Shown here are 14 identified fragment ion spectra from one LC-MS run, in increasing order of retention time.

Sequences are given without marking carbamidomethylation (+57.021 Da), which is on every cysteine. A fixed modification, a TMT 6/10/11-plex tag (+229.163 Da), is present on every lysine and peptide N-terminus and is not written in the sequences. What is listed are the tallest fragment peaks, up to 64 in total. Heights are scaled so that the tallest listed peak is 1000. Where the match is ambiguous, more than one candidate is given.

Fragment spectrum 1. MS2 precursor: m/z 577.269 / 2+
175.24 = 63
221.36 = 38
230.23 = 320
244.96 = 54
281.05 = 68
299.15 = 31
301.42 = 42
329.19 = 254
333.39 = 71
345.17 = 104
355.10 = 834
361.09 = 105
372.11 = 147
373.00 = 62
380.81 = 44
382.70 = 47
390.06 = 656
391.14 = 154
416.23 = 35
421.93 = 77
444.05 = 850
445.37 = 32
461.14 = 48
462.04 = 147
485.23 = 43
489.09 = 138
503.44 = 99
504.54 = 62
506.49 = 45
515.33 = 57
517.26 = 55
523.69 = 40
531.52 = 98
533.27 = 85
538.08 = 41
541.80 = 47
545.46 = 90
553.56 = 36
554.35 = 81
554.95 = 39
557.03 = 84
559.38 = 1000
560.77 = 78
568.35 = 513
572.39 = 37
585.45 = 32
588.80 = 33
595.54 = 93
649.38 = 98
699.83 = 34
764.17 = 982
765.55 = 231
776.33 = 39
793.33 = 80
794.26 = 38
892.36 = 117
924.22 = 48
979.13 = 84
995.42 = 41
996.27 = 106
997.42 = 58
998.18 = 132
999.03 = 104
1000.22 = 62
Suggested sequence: MQCDQSR
Reliability: 98%
Intensity explained: 34%
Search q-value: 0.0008
Labelled peaks:
390.06  y3
793.33  y6
361.09  b1
489.09  b2
649.38  b3
764.17  b4
892.36  b5
979.13  b6
244.96  y2-NH3
372.11  y3-H2O
461.14  a2
568.35  precursor-H2O++
391.14  y3 isotope
794.26  y6 isotope

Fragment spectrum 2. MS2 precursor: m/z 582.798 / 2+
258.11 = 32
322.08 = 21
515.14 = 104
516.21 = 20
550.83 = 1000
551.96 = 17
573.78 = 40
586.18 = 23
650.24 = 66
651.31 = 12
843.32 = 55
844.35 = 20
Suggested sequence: LGDAQEM(+15.99)R
Reliability: 90%
Intensity explained: 26%
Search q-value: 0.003
Labelled peaks:
322.08  y2
650.24  y5
515.14  b3
586.18  b4
843.32  b6
573.78  precursor-H2O++
516.21  b3 isotope
651.31  y5 isotope
844.35  b6 isotope

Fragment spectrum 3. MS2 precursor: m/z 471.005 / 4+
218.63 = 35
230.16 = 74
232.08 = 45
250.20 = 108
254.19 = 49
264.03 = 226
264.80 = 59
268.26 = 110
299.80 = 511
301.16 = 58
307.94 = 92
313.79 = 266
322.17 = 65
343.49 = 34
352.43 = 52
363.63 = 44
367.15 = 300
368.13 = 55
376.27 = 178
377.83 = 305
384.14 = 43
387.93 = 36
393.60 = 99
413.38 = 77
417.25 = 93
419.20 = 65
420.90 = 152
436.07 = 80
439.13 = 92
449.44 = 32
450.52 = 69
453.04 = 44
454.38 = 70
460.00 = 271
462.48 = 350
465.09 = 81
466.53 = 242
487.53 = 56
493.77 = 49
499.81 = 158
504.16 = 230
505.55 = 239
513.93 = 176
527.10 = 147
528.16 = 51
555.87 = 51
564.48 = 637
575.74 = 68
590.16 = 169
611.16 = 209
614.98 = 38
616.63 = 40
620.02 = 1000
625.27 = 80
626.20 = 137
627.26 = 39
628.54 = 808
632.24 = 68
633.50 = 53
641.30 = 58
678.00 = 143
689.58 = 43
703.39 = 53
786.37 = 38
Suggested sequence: HCVQTWHAQQK
Reliability: 99%
Intensity explained: 52%
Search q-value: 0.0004
Labelled peaks:
376.27  y1
504.16  y2
632.24  y3
703.39  y4
420.90  y5++
513.93  y6++
564.48  y7++
628.54  y8++
678.00  y9++
367.15  b1
527.10  b2
264.03  b2++
626.20  b3
313.79  b3++
377.83  b4++
590.16  b7++
393.60  b7+++
625.27  b8++
417.25  b8+++
460.00  b9+++
466.53  precursor-H2O++++
368.13  b1 isotope
528.16  b2 isotope
627.26  b3 isotope

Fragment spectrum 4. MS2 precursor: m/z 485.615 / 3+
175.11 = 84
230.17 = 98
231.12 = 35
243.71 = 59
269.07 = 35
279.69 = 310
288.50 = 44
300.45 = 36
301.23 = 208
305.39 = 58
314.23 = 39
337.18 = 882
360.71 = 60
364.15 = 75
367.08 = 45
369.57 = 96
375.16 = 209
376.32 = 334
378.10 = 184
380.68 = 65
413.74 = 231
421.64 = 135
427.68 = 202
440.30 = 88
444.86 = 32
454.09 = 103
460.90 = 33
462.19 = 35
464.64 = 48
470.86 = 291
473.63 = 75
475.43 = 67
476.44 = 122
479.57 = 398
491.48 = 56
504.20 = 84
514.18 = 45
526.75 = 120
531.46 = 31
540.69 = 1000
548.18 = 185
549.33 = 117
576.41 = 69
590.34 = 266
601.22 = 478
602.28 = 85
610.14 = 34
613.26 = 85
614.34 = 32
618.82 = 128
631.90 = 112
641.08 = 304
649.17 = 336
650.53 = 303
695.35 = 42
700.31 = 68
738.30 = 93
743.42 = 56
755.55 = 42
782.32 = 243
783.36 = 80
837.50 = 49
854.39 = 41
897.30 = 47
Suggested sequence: RPGSQVPEVTR
Reliability: 99%
Intensity explained: 42%
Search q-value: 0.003
Labelled peaks:
175.11  y1
375.16  y3
504.20  y4
601.22  y5
301.23  y5++
700.31  y6
314.23  b4++
755.55  b5
378.10  b5++
854.39  b6
427.68  b6++
476.44  b7++
540.69  b8++
590.34  b9++
641.08  b10++
631.90  b10-H2O++
479.57  precursor-H2O+++
602.28  y5 isotope

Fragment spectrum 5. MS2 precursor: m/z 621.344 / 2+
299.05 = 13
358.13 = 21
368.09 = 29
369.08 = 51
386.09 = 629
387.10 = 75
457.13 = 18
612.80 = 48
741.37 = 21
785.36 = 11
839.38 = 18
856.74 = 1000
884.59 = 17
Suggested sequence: QVNGIDPNR
Reliability: 99%
Intensity explained: 95%
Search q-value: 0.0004
Labelled peaks:
386.09  y3
358.13  b1
457.13  b2
741.37  b5
856.74  b6
368.09  y3-H2O
369.08  y3-NH3
839.38  b6-NH3
387.10  y3 isotope

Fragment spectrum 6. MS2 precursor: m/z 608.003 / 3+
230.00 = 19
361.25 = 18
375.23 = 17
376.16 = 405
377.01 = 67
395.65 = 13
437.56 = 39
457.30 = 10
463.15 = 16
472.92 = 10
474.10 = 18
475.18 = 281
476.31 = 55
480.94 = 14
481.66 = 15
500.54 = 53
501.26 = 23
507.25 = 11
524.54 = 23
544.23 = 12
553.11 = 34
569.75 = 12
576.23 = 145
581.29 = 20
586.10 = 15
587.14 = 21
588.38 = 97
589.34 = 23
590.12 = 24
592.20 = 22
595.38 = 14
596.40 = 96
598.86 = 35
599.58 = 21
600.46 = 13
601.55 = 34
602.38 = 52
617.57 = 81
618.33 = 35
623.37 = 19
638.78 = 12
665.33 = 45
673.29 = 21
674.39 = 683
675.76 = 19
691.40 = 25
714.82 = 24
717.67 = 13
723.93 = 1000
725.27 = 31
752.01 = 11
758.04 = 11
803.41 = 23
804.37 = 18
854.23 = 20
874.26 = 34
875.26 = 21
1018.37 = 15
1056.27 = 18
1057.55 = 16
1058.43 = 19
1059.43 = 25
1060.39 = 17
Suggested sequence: TESGAQASGSELVK
Reliability: 99%
Intensity explained: 75%
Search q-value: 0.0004
Labelled peaks:
376.16  y1
475.18  y2
588.38  y3
803.41  b6
874.26  b7
437.56  b7++
553.11  b10++
617.57  b11++
674.39  b12++
723.93  b13++
665.33  b12-H2O++
714.82  b13-H2O++
576.23  a4
377.01  y1 isotope
476.31  y2 isotope
589.34  y3 isotope
875.26  b7 isotope

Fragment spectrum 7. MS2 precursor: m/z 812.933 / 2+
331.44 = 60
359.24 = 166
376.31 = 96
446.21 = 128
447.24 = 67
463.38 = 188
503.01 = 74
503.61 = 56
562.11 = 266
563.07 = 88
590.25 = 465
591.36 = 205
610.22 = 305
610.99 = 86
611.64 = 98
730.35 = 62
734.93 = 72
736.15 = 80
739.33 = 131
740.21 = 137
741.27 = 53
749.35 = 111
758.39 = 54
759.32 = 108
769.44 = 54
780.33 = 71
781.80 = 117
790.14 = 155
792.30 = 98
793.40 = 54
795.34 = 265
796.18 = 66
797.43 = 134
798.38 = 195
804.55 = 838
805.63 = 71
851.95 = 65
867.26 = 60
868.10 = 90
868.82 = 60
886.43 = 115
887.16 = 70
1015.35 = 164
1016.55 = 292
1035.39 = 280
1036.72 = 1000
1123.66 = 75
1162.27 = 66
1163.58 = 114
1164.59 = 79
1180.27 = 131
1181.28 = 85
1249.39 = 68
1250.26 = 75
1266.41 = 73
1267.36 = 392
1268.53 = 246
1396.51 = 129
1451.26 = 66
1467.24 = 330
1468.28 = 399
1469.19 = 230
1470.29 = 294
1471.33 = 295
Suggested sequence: ESGSPAQEFSK
Reliability: 99%
Intensity explained: 29%
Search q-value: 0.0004
Labelled peaks:
376.31  y1
463.38  y2
610.22  y3
739.33  y4
867.26  y5
1035.39  y7
1266.41  y10
446.21  b2
503.01  b3
590.25  b4
758.39  b6
886.43  b7
1015.35  b8
1249.39  b10
740.21  b6-H2O
730.35  a6
359.24  b1 or y1-NH3
562.11  a4 or y8++
591.36  b4 isotope
741.27  b6-H2O isotope

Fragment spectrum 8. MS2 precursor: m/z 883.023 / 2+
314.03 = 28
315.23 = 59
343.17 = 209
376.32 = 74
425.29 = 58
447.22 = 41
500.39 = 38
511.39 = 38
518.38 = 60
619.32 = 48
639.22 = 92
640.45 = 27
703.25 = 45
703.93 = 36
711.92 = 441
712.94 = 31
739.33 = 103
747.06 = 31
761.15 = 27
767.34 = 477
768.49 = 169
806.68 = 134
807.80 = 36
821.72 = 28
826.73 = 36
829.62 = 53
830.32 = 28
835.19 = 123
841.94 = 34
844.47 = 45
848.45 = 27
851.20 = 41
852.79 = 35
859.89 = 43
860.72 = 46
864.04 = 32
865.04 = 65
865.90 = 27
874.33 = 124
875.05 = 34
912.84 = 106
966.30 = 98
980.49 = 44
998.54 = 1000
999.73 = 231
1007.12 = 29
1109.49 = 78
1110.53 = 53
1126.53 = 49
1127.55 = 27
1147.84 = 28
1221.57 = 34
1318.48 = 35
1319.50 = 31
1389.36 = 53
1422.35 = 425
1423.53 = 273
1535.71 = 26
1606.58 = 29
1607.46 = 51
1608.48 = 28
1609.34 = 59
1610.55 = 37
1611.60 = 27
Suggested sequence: LPAQQPGPQTAAK
Reliability: 99%
Intensity explained: 69%
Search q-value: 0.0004
Labelled peaks:
376.32  y1
447.22  y2
518.38  y3
619.32  y4
844.47  y6
998.54  y8
1126.53  y9
1422.35  y12
711.92  y12++
343.17  b1
511.39  b3
639.22  b4
767.34  b5
1318.48  b11
980.49  y8-H2O
1109.49  y9-NH3
315.23  a1
739.33  a5
768.49  b5 isotope
999.73  y8 isotope
1110.53  y9-NH3 isotope
1127.55  y9 isotope
1319.50  b11 isotope
1423.53  y12 isotope

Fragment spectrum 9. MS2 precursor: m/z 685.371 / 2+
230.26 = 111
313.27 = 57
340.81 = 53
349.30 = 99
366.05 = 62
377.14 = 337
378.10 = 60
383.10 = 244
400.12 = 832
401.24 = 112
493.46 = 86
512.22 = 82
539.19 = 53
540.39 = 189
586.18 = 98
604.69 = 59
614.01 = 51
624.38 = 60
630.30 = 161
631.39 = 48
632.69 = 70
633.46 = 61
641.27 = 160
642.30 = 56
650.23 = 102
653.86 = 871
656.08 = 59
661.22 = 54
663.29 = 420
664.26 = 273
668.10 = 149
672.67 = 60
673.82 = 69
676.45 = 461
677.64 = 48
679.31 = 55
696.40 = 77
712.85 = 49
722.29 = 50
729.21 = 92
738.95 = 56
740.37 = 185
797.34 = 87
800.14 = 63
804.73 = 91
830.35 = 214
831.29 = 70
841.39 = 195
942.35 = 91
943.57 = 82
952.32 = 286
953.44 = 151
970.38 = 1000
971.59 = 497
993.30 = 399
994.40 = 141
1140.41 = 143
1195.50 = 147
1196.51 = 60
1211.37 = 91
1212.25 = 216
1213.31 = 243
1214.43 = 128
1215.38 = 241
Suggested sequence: FYTVTEPQR
Reliability: 99%
Intensity explained: 47%
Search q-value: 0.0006
Labelled peaks:
400.12  y3
630.30  y5
729.21  y6
830.35  y7
993.30  y8
377.14  b1
641.27  b3
740.37  b4
841.39  b5
970.38  b6
1195.50  b8
383.10  y3-NH3
722.29  b4-H2O
349.30  a1
512.22  a2
676.45  precursor-H2O++
378.10  b1 isotope
401.24  y3 isotope
631.39  y5 isotope
642.30  b3 isotope
831.29  y7 isotope
994.40  y8 isotope
1196.51  b8 isotope

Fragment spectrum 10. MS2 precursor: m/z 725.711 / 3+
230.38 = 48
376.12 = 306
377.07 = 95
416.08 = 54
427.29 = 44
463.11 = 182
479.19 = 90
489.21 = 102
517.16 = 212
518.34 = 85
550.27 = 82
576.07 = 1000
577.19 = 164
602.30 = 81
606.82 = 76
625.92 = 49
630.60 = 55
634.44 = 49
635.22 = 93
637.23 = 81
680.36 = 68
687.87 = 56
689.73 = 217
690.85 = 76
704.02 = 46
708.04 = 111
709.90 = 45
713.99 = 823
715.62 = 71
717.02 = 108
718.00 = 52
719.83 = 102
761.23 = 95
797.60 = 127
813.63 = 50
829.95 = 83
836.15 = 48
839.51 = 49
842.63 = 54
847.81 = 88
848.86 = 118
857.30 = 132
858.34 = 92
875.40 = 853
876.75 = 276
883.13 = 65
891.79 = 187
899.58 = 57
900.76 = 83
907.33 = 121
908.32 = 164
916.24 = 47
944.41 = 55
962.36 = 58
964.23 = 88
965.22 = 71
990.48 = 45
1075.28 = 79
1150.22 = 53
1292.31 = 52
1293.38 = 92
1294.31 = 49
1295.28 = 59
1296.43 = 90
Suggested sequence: WTPPPVGPSETCSSSK
Reliability: 90%
Intensity explained: 27%
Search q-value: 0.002
Labelled peaks:
376.12  y1
463.11  y2
550.27  y3
637.23  y4
635.22  y10++
829.95  y14++
416.08  b1
517.16  b2
907.33  b6
964.23  b7
689.73  b11++
857.30  b14++
900.76  b15++
847.81  b14-H2O++
489.21  a2
719.83  precursor-H2O+++
377.07  y1 isotope
518.34  b2 isotope

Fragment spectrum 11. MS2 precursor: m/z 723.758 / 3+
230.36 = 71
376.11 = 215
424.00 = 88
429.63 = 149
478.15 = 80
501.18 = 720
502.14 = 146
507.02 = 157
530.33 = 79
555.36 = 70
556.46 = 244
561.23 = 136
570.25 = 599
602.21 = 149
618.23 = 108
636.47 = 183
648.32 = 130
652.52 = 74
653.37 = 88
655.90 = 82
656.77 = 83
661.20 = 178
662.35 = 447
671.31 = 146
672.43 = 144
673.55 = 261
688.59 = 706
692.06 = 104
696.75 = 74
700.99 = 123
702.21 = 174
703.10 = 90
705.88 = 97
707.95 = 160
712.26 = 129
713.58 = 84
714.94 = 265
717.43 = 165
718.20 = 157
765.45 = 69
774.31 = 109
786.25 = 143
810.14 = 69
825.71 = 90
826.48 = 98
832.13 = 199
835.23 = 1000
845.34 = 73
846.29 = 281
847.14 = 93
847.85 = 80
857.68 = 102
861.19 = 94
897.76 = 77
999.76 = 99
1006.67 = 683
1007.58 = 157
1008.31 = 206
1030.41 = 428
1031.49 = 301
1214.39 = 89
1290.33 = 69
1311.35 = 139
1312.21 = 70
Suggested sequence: GVDKPPSPSPIEMK
Reliability: 90%
Intensity explained: 44%
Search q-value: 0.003
Labelled peaks:
376.11  y1
846.29  y5
1030.41  y7
1214.39  y9
656.77  y10++
835.23  y11++
501.18  b3
429.63  b4++
478.15  b5++
570.25  b7++
662.35  b9++
832.13  b12++
897.76  b13++
618.23  y3-H2O
561.23  b7-H2O++
653.37  b9-H2O++
502.14  b3 isotope
847.14  y5 isotope
1031.49  y7 isotope

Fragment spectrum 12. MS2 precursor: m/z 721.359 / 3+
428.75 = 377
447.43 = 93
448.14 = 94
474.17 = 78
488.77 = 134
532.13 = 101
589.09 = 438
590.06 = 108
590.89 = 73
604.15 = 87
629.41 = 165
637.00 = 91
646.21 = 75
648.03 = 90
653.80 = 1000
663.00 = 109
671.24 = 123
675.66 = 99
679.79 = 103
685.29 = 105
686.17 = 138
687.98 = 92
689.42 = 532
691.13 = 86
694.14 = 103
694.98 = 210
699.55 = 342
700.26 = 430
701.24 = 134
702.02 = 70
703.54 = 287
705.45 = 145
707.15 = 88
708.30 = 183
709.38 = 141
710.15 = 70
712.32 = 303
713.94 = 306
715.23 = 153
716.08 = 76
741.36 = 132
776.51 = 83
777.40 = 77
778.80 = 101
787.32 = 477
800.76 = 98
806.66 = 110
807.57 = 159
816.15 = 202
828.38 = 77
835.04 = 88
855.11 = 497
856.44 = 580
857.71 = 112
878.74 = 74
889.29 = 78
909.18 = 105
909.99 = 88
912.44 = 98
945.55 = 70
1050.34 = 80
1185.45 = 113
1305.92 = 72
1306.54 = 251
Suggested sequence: MPGNPYSSNEPGIGPLM(+15.99)R
Reliability: 90%
Intensity explained: 36%
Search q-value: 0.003
Labelled peaks:
532.13  y4
856.44  y8
428.75  y8++
629.41  b4
889.29  b6
1306.54  b10
653.80  b10++
787.32  b13++
816.15  b14++
685.29  y6-NH3
741.36  y7-H2O
708.30  b5-H2O
589.09  y5 or b9++

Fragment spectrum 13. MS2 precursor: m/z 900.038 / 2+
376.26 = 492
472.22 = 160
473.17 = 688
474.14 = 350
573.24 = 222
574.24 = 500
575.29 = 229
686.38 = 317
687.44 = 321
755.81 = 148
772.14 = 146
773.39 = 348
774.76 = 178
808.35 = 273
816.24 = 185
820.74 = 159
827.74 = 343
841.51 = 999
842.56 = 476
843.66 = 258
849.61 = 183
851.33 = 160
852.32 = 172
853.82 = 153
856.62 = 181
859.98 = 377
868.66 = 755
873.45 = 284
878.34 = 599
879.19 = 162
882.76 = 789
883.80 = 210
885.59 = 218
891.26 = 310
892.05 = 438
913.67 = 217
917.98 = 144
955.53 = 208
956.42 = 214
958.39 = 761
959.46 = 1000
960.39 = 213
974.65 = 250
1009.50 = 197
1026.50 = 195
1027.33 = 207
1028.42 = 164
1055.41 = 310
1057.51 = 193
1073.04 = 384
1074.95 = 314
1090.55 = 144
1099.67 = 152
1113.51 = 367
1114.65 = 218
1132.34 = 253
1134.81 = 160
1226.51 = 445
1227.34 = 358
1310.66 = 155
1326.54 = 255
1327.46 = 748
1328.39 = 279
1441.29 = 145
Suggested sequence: ELTLSANPGITPK
Reliability: 99%
Intensity explained: 47%
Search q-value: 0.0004
Labelled peaks:
376.26  y1
473.17  y2
574.24  y3
687.44  y4
841.51  y6
955.53  y7
1026.50  y8
1113.51  y9
1226.51  y10
1327.46  y11
472.22  b2
573.24  b3
686.38  b4
773.39  b5
958.39  b7
1055.41  b8
1326.54  b11
1009.50  y8-NH3
1310.66  y11-NH3
891.26  precursor-H2O++
575.29  y3 isotope
842.56  y6 isotope
1114.65  y9 isotope
1227.34  y10 isotope
1328.39  y11 isotope

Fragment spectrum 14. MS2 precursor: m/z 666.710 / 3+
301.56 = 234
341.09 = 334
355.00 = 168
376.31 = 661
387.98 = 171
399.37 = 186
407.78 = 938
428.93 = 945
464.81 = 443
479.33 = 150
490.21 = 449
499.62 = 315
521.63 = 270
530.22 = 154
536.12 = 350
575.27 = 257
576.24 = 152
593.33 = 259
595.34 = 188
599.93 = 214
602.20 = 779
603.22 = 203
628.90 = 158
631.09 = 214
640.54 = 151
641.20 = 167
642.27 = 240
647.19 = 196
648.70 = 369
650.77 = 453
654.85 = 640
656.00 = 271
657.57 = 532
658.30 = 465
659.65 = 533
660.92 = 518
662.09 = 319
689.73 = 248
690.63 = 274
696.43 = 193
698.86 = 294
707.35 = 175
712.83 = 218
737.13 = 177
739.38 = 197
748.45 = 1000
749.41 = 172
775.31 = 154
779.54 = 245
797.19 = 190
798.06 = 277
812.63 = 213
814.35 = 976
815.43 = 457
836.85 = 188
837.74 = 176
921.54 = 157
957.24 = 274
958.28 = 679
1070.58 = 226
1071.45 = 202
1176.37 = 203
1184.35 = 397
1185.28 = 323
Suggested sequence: QLVNICINPDPEK
Reliability: 98%
Intensity explained: 36%
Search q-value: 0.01
Labelled peaks:
376.31  y1
602.20  y3
301.56  y3++
814.35  y5
407.78  y5++
464.81  y6++
521.63  y7++
657.57  y9++
957.24  b6
479.33  b6++
1070.58  b7
536.12  b7++
641.20  b9++
698.86  b10++
689.73  b10-H2O++
660.92  precursor-H2O+++
603.22  y3 isotope
815.43  y5 isotope

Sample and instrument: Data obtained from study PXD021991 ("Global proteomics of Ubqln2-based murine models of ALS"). Species listed for the study: Homo sapiens and Mus musculus. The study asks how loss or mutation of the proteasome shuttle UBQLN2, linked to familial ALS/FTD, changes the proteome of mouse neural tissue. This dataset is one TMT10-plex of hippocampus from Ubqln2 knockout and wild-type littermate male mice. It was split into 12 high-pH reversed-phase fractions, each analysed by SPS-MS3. Sample details: material: hippocampus; tmt channels: Ubqln2 knockout and wild type littermates mixed; method: TMT10-plex SPS-MS3, Orbitrap Fusion; fraction: 10. Digested with trypsin. Acquired with CID fragmentation. MS2 resolution: low (0.5 m/z tolerance).